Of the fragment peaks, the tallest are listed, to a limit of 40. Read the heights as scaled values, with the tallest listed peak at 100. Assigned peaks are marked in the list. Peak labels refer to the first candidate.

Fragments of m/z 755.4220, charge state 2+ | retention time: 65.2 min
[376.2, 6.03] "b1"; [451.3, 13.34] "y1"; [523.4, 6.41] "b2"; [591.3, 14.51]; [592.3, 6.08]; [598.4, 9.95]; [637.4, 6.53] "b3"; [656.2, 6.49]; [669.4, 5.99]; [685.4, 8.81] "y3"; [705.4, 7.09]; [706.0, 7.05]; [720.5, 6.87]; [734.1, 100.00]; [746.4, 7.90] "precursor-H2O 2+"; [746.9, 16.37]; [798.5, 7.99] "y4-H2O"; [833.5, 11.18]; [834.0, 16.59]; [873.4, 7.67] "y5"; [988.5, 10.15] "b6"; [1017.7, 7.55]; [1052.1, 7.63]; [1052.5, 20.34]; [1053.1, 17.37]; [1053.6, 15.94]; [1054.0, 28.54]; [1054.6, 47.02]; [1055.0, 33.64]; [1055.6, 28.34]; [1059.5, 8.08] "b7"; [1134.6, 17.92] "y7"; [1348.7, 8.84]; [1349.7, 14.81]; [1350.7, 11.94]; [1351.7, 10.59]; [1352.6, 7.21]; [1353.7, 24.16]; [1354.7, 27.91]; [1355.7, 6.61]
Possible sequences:
- [+304.2071]-AFNGMYAK[+304.2071] (90%)
Chemical formula: C57[13C]14H110N12[15N]4O17S
Error: -0.8 ppm
Matched intensity: 16%
Taxon: Streptomyces formicae
Measured neutral mass: 1508.829 Da
Stretches of unproven order: G4-M5

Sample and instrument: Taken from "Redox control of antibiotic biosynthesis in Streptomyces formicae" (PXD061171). The sample comes from Streptomyces formicae. Sample conditions: material: whole-cell biomass; medium: SFM agar; time: 5 days growth. The peptides result from digestion with trypsin. Run on Orbitrap Eclipse, fragmented with CID. Fragment m/z values are accurate only to about 0.5.